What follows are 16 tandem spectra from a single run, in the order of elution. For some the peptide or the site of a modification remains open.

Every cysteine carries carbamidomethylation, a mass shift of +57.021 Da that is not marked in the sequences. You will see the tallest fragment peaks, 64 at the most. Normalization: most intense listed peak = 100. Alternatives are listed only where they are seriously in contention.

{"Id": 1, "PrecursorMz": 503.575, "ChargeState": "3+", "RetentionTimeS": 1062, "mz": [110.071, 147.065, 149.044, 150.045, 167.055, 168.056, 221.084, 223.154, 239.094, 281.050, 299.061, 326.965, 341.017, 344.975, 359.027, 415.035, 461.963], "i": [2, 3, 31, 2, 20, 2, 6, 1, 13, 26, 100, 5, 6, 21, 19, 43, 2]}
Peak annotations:
a2	223.154
imm. H	110.071
Proposed peptides: {"HIVESGGDDHISSR": "uncertain, 60%"}

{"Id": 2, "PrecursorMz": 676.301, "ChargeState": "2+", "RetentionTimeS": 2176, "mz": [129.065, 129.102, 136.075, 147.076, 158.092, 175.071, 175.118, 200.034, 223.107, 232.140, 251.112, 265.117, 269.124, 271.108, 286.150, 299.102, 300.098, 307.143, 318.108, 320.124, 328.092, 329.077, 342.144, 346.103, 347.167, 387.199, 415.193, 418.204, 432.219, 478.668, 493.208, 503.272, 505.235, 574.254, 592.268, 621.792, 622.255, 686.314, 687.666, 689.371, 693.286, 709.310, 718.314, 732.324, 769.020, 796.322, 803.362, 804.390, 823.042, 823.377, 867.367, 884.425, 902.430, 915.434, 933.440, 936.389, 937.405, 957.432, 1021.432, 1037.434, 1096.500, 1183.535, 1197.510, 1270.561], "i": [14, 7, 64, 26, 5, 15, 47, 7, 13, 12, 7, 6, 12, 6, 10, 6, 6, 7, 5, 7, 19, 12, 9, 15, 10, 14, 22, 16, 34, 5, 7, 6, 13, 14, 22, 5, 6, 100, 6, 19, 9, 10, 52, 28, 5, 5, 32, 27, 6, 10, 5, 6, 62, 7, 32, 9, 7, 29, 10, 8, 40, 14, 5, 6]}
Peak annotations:
y2	307.143
y4	493.208
y5	622.255
y6	693.286
y8	936.389
y9	1037.434
y1-H2O	129.102
Proposed peptides: {"VSQTGWAEGECK": "probable, 90%"}

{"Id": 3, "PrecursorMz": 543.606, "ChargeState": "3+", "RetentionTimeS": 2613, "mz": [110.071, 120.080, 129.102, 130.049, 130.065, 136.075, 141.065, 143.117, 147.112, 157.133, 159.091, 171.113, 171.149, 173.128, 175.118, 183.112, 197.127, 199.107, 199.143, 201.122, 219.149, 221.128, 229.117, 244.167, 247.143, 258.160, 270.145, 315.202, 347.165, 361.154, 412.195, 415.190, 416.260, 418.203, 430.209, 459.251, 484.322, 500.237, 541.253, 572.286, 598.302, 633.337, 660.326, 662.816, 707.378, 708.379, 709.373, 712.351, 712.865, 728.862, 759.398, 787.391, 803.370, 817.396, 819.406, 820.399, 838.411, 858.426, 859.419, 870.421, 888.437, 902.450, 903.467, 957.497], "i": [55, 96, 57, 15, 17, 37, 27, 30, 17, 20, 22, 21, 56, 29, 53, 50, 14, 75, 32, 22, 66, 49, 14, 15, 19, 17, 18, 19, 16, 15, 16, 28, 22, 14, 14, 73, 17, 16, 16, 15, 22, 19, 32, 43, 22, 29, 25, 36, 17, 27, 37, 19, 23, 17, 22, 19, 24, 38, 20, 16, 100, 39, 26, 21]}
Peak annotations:
y1	147.112
y3	315.202
y7	787.391
y8	858.426
y9	957.497
y10^2	572.286
y1-H2O	129.102
y2-NH3	201.122
imm. W	159.091
Proposed peptides: {"GGGNSIWVANDDKPAK": "probable, 90%"}
Likely interfering peptide: VVEVEDIQR, charge 2, m/z 543.79; its peaks: y1 175.118, b2 199.143, y3 416.260, y5 660.326, y6 759.398, y7 888.437

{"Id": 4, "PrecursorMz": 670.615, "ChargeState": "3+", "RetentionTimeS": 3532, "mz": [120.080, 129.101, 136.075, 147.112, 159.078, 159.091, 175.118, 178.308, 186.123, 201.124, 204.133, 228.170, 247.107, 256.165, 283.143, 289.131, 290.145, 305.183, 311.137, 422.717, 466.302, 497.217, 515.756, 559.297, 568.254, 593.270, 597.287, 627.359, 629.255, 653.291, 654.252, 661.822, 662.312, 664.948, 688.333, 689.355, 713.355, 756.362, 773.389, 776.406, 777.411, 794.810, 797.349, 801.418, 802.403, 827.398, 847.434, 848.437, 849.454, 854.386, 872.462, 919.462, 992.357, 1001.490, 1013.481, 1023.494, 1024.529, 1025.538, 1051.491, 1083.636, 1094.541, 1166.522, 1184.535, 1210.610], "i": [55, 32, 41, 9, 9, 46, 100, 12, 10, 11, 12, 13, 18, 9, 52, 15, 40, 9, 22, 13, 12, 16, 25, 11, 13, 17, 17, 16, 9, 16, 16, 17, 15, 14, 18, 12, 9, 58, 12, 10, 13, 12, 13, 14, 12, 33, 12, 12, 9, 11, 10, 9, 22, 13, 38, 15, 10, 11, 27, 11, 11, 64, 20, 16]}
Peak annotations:
y1	147.112
y2	204.133
y3	305.183
y6	593.270
y8	797.349
y9	854.386
y1-H2O	129.101
y2-H2O	186.123
b8-NH3	992.357
parent-NH3^3	664.948
imm. F	120.080
imm. Y	136.075
Proposed peptides: {"QYDDDRSEFGGFGCATGK": "probable, 90%"}

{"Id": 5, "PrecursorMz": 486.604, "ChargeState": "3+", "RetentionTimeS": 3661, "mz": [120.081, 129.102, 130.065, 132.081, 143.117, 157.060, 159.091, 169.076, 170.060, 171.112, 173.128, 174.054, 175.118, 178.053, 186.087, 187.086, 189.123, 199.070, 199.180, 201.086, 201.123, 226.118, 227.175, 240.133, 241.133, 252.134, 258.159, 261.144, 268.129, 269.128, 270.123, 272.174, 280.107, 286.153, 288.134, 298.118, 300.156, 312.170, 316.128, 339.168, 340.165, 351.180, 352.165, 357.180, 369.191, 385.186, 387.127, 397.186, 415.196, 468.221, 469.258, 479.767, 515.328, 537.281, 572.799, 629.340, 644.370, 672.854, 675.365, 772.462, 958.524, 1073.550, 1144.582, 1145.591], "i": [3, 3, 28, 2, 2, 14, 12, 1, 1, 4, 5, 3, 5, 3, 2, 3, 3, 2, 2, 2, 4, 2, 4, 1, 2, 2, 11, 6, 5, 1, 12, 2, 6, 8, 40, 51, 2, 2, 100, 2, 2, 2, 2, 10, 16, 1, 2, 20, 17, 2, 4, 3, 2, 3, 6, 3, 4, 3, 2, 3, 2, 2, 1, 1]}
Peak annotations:
y1	175.118
y4	515.328
y5	644.370
y6	772.462
y8	958.524
y8^2	479.767
y9	1073.550
y9^2	537.281
y10	1144.582
y10^2	572.799
y11^2	629.340
y12^2	672.854
b2	201.123
a2	173.128
y10 iso1	1145.591
Proposed peptides: {"LSLADGEKENLIR": "probable, 90%"}

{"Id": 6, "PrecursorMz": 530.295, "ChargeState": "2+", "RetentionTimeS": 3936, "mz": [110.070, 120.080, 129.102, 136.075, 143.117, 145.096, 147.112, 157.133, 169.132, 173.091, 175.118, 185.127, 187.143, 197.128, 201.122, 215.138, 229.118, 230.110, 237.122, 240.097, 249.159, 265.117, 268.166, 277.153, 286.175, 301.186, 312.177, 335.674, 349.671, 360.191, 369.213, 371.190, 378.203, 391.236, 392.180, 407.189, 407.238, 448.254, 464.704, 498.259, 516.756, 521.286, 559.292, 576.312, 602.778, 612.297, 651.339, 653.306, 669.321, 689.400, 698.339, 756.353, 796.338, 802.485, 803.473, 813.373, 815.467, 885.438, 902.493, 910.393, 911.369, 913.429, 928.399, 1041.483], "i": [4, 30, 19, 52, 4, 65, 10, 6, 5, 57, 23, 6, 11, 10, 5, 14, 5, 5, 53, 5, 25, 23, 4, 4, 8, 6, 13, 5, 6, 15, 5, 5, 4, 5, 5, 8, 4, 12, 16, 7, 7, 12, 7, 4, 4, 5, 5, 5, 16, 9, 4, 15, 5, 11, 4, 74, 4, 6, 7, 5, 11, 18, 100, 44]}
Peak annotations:
y1	147.112
y3	391.236
y4	448.254
y5	576.312
y6	689.400
y7	802.485
b3	371.190
y1-H2O	129.102
y2-NH3	277.153
y5-NH3	559.292
b2-H2O	240.097
b6-H2O	651.339
a2	230.110
parent-H2O^2	521.286
imm. F	120.080
Proposed peptides: {"QEILQGPFK": "probable, 90%"}
Likely interfering peptide: TALTYIDGSGNWHR, charge 3, m/z 530.93; its peaks: b2 173.091, y1 175.118, b3 286.175, y2 312.177, y3 498.259, y4 612.297, y5 669.321, y6 756.353, y7 813.373, y8 928.399, y9 1041.483

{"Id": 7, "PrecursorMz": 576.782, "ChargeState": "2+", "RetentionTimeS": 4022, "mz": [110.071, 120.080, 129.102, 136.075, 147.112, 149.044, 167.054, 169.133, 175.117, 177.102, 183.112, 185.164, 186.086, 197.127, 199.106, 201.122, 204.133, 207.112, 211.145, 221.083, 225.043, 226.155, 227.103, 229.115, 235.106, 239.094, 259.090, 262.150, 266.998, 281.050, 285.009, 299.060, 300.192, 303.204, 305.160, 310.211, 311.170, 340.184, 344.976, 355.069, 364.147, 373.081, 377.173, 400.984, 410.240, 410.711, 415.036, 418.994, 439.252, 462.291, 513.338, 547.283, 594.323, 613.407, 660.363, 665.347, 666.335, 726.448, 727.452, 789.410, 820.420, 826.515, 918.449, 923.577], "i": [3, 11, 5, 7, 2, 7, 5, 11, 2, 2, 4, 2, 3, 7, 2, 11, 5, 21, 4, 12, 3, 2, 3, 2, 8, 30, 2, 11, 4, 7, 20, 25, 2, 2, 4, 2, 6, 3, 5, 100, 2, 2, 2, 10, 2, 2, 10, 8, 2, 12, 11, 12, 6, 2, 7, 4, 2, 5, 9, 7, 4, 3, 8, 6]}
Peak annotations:
y1	175.117
y2	262.150
y3	377.173
y5	547.283
y6	660.363
y7	789.410
y8	918.449
b2	235.106
b3	364.147
a2	207.112
imm. F	120.080
Proposed peptides: {"SFEELGLDSR": "secure, 99%"}

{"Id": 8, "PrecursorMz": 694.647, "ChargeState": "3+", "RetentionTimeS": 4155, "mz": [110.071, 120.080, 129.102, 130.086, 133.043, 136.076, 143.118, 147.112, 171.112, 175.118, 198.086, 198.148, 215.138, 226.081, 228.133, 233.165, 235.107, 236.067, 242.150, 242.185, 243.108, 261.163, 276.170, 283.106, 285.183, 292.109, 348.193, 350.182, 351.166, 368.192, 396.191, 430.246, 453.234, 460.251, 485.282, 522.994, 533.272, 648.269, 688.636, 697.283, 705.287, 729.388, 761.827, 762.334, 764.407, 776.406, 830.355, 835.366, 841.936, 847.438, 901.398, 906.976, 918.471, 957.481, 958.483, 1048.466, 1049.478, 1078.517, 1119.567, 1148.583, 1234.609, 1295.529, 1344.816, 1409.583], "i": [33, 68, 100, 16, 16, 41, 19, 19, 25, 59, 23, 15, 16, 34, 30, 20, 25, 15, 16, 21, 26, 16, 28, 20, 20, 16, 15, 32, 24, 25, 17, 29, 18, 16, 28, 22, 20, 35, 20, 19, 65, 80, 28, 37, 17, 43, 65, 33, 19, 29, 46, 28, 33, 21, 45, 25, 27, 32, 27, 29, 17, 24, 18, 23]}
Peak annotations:
y1	175.118
y4	533.272
y6	830.355
y7	901.398
y8	1048.466
y10	1295.529
y10^2	648.269
y11	1409.583
y11^2	705.287
y12^2	761.827
y13^2	835.366
b2	243.108
b2-NH3	226.081
b3-NH3	283.106
b4-NH3	396.191
parent-H2O^3	688.636
imm. H	110.071
imm. F	120.080
imm. C(cam)	133.043
y12^2 iso1	762.334
y8 iso1	1049.478
Proposed peptides: {"QNGLFINSCFAHCQTER": "secure, 99%"}

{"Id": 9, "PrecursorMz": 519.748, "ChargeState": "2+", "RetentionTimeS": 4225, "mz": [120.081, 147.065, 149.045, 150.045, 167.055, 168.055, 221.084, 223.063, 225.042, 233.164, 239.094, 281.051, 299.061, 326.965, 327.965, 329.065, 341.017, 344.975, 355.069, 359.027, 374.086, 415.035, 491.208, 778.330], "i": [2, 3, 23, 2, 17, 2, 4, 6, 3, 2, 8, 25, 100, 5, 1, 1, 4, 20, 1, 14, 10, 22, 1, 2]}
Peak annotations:
y5	491.208
y7	778.330
a2	233.164
imm. F	120.081
Proposed peptides: {"LFTWGDGDK": "probable, 90%"}

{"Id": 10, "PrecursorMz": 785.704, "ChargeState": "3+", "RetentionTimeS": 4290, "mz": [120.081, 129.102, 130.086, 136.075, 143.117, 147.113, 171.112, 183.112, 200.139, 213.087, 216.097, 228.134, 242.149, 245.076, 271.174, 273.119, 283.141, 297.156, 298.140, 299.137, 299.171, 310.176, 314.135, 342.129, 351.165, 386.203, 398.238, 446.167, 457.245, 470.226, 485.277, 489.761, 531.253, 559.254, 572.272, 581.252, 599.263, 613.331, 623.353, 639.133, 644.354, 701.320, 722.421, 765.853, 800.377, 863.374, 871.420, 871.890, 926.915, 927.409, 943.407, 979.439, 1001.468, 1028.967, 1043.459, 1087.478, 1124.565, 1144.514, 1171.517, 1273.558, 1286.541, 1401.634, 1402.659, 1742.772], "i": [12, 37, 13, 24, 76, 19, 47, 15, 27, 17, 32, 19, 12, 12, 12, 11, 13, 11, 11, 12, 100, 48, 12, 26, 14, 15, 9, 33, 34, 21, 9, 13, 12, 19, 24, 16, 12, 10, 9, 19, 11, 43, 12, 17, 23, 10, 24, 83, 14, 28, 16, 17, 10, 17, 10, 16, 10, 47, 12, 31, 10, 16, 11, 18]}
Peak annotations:
y1	147.113
y2	310.176
y3	457.245
y4	572.272
y5	701.320
y5^2	351.165
y6	800.377
y7	871.420
y9	1087.478
y10	1144.514
y11	1273.558
y12	1401.634
y13^2	765.853
y15	1742.772
y15^2	871.890
y17^2	979.439
y18^2	1028.967
b2	171.112
b3	299.171
b4	398.238
b5	485.277
b6	613.331
y1-H2O	129.102
y1-NH3	130.086
y15-NH3^2	863.374
y16-H2O^2	926.915
y16-NH3^2	927.409
a2	143.117
a3	271.174
internal-QV-CO	200.139
internal-PD	213.087
internal-SQ	216.097
internal-QV	228.134
internal-LQ	242.149
internal-DE	245.076
internal-PDE	342.129
internal-PDEK	470.226
internal-PDEKE	599.263
imm. F	120.081
imm. Y	136.075
Proposed peptides: {"GLQVSQPDEKEGSEAVEDFYK": "secure, 99%"}

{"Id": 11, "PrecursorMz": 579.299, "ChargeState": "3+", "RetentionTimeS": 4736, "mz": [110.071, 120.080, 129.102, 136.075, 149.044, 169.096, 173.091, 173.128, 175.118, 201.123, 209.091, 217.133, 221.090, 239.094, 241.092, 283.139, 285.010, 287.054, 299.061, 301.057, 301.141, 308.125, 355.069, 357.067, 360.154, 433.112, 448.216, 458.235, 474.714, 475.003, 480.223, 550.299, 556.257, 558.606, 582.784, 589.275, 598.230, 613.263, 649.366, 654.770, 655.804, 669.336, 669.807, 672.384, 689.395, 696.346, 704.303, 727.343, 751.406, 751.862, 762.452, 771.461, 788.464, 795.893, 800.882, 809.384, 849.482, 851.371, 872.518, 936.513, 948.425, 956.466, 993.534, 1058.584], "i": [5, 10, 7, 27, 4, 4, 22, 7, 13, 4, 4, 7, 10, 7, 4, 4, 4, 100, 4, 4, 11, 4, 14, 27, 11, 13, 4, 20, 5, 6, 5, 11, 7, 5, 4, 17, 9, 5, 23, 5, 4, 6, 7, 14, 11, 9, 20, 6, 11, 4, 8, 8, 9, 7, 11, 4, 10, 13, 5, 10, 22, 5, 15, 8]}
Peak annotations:
y1	175.118
y4	458.235
y5	589.275
y6	704.303
y7	851.371
y8	948.425
y8^2	474.714
b6	689.395
b7	788.464
y14-NH3^2	795.893
internal-PFD	360.154
internal-YVAN	448.216
imm. F	120.080
imm. Y	136.075
Proposed peptides: {"KIYVANVPFDMPADR": "secure, 99%"}
Likely interfering peptide: YGSSIVEVFR, charge 2, m/z 578.80; its peaks: b2 221.090, b3 308.125, y4 550.299, y5 649.366, y6 762.452, y7 849.482, y8 936.513, y9 993.534

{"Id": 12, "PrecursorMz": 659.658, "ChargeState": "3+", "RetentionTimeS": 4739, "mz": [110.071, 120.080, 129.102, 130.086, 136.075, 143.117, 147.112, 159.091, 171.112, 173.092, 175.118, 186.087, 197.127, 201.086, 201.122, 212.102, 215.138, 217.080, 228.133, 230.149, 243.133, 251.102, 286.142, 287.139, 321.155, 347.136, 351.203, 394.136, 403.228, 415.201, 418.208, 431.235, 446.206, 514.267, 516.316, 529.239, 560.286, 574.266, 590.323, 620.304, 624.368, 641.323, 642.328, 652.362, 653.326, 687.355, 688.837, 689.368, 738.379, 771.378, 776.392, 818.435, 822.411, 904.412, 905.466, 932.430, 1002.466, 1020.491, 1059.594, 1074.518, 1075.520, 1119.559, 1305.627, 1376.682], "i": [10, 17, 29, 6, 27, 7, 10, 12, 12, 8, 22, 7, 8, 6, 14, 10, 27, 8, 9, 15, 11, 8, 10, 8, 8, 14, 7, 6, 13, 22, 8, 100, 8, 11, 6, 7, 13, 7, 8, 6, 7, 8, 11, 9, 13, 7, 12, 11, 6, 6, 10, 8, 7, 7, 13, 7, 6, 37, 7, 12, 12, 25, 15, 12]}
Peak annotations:
y1	175.118
y5	590.323
y7	818.435
y8	905.466
y9	1020.491
y10	1119.559
y10^2	560.286
y11	1305.627
y11^2	653.326
y12	1376.682
y12^2	688.837
y13^2	738.379
y17^2	932.430
b2	171.112
b3	286.142
y2-NH3	287.139
y9-H2O	1002.466
a2	143.117
imm. W	159.091
Proposed peptides: {"LGDSEVAWVDSEVGKTER": "secure, 99%"}

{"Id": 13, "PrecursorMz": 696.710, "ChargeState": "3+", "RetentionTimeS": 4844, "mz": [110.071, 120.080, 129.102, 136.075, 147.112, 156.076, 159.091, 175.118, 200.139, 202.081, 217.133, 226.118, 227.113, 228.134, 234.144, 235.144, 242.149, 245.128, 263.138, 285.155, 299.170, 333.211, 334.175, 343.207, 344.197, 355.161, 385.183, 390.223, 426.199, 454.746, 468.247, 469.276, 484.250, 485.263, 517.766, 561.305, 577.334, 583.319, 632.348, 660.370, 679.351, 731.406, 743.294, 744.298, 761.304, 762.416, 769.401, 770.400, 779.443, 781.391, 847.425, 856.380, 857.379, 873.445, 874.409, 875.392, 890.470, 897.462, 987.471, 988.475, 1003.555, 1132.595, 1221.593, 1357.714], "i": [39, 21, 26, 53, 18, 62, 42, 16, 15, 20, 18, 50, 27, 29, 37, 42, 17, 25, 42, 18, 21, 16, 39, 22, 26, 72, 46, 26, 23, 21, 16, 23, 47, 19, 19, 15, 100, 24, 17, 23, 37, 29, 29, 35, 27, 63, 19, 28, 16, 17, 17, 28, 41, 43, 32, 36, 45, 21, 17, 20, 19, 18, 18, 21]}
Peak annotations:
y1	147.112
y2	234.144
y3	333.211
y5	577.334
y7	762.416
y8	890.470
y9	1003.555
y10	1132.595
y12	1357.714
y12^2	679.351
b2	263.138
b3	334.175
b6	660.370
b7	731.406
y1-H2O	129.102
y6-H2O^2	344.197
y8-NH3	873.445
b2-H2O	245.128
a2	235.144
internal-AVN	285.155
internal-NIA	299.170
internal-PQE	355.161
internal-APQE	426.199
internal-PQEI	468.247
imm. F	120.080
imm. Y	136.075
Proposed peptides: {"VYAVNIAPQEIQGQPFVSK": "secure, 99%"}

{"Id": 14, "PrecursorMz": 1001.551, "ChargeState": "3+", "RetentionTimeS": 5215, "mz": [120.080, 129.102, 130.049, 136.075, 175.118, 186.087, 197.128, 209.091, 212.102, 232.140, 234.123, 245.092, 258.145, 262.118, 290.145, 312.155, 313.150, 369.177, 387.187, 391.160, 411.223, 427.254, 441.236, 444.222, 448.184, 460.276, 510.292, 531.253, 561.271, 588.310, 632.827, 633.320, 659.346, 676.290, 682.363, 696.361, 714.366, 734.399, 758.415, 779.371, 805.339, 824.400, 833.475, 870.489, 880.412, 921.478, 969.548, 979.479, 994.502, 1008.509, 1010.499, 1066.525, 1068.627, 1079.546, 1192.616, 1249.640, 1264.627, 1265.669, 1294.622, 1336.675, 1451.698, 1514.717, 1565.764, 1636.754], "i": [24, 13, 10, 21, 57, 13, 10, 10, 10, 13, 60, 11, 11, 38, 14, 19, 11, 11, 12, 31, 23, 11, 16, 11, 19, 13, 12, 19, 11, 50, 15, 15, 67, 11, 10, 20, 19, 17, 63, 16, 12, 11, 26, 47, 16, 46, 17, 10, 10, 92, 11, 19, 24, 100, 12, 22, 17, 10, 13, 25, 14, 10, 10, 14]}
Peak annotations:
y4	460.276
y8	870.489
y9	969.548
y10	1068.627
b4	441.236
b7	734.399
b8	833.475
b12	1264.627
y1-H2O	129.102
y2-H2O	258.145
Proposed peptides: {"LPTEPPVVSSQEVAATQTVVVPDVVIAEK": "probable, 90%"}

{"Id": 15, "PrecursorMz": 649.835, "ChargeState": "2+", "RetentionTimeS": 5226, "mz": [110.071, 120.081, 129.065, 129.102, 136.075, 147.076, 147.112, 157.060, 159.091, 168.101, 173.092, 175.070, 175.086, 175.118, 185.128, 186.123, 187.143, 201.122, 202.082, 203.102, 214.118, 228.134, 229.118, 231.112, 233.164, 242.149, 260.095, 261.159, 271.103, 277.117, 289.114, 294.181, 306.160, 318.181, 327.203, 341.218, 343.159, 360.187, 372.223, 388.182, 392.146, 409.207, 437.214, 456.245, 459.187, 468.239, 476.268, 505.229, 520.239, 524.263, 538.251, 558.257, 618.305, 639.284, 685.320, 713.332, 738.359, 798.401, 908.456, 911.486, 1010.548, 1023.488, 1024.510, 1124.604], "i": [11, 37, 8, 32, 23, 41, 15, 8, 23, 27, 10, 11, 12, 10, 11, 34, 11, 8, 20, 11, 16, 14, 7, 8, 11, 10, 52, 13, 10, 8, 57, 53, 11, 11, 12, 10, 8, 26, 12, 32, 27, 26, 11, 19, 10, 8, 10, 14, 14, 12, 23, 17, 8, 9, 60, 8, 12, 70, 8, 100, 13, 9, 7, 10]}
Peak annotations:
y1	147.112
y2	294.181
y3	409.207
y4	538.251
y5	685.320
y5^2	343.159
y6	798.401
y7	911.486
y7^2	456.245
y8	1010.548
y9	1124.604
b2	175.070
b3	289.114
b4	388.182
y1-H2O	129.102
y4-H2O	520.239
b2-H2O	157.060
b3-H2O	271.103
a2	147.076
a4	360.187
internal-NV-CO	186.123
internal-SN	202.082
internal-NV	214.118
internal-LF-CO	233.164
internal-LF	261.159
internal-FE	277.117
internal-NVL	327.203
internal-FED	392.146
internal-LFED	505.229
imm. F	120.081
Proposed peptides: {"SSNVLLFEDFK": "favoured, 70%", "SSNVLIFEDFK": "outside chance, 30%"}

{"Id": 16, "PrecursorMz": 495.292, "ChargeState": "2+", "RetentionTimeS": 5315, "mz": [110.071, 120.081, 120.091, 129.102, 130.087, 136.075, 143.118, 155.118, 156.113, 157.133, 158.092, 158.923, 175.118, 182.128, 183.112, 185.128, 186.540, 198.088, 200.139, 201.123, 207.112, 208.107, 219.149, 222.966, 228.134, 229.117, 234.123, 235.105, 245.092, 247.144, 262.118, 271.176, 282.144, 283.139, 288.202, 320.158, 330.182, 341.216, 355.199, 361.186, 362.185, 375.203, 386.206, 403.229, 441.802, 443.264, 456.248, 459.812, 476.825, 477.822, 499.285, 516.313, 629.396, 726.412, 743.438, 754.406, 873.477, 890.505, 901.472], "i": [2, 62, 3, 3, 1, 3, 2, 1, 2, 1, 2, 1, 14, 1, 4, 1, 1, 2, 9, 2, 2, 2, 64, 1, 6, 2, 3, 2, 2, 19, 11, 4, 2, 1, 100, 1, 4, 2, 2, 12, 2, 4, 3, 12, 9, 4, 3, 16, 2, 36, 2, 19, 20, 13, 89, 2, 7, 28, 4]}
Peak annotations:
y1	175.118
y2	288.202
y3	403.229
y4	516.313
y5	629.396
y6	743.438
y7	890.505
b2	247.144
b3	361.186
y1-NH3	158.092
y2-NH3	271.176
y3-NH3	386.206
y4-NH3	499.285
y6-NH3	726.412
y7-NH3	873.477
a2	219.149
internal-NL-CO	200.139
internal-LD-CO	201.123
internal-NL	228.134
internal-LD	229.117
internal-FN-CO	234.123
internal-FN	262.118
internal-NLL	341.216
internal-FNL	375.203
imm. F	120.081
Proposed peptides: {"VFNLLDIR": "secure, 99%"}

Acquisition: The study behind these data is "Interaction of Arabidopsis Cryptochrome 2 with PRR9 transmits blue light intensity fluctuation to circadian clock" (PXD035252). Species: Arabidopsis thaliana. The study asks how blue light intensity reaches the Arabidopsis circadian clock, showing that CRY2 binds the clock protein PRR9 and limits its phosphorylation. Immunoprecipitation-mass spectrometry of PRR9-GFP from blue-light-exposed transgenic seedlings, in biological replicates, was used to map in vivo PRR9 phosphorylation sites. The protease here was trypsin. Instrument = Orbitrap Fusion Lumos; fragmentation = HCD.